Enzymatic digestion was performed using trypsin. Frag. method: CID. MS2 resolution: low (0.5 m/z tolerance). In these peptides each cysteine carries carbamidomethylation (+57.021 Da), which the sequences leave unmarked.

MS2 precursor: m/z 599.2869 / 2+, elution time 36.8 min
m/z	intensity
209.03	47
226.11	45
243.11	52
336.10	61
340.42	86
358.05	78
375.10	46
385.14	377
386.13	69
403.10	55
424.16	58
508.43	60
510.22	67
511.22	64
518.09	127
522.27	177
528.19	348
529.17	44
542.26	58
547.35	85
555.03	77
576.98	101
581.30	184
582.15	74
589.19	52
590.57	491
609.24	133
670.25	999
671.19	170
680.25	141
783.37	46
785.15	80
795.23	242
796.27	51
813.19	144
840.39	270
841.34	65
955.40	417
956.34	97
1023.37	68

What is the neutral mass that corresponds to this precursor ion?
Neutral mass: 1196.559 Da; formula: (m/z − 1.00728) × 2.

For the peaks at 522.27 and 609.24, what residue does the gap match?
Difference 86.97, in line with serine (S) (residue mass 87.03).

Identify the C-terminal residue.
Arginine [R].

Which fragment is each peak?
y6++ = 340.42; a4+ = 375.10; y3+ = 385.14; b4+ = 403.10; b5+ = 518.09; y4+ = 522.27; b6+ = 589.19; p-H2O++ = 590.57; y5+ = 609.24; y6+ = 680.25; a8+ = 785.15; y7+ or b8-H2O+ = 795.23; b8+ = 813.19; b10+ = 1023.37

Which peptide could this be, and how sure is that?
(-17.03)-QAGYDASHPLR - 99%

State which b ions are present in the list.
b4, b5, b6, b8 and b10.

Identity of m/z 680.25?
At m/z 680.25: y6+, corresponding to the last 6 residues (ASHPLR), charge 1+.

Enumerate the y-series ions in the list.
y3, y4, y5 and y6.